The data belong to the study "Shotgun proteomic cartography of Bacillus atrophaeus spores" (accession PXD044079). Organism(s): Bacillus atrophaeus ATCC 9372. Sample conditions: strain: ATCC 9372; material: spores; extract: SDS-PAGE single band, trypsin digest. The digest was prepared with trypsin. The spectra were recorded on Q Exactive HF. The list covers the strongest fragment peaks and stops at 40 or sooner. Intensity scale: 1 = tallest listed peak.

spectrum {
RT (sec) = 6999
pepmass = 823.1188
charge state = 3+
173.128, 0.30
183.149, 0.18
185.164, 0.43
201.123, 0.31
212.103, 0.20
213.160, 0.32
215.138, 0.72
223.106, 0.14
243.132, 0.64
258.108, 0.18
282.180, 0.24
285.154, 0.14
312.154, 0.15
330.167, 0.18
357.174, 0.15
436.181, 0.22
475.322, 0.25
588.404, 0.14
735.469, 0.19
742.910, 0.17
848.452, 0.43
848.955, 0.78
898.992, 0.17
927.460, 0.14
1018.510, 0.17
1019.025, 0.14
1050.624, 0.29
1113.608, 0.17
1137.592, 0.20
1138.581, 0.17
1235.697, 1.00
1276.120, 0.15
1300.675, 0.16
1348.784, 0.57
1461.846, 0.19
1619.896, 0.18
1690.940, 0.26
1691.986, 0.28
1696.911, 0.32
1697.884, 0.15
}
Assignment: LESYNAVASAILGQSEVFISLKK
Estimated confidence: 90%
Modifications: none; Monoisotopic mass: 2466.3370 Da; Error: -1.0 ppm; Intensity explained: 42%; Source protein: Nucleoside permease (BATR1942_17745, A0ABM5M315); Position in protein: 133-155; Taxon: Bacillus atrophaeus; Precursor neutral mass: 2466.335 Da; Residues whose order the peaks leave open: L1-E2, Y4-A10, G13-Q14, S15-V17, S20-K23
Fragment annotation: 215.138: a2, 243.132: b2, 285.154: internal NAV, 312.154: b3-H2O, 330.167: b3, 436.181: internal SYNA, 475.322: y4, 588.404: y5, 735.469: y6, 1050.624: y9, 1235.697: y11, 1348.784: y12, 1461.846: y13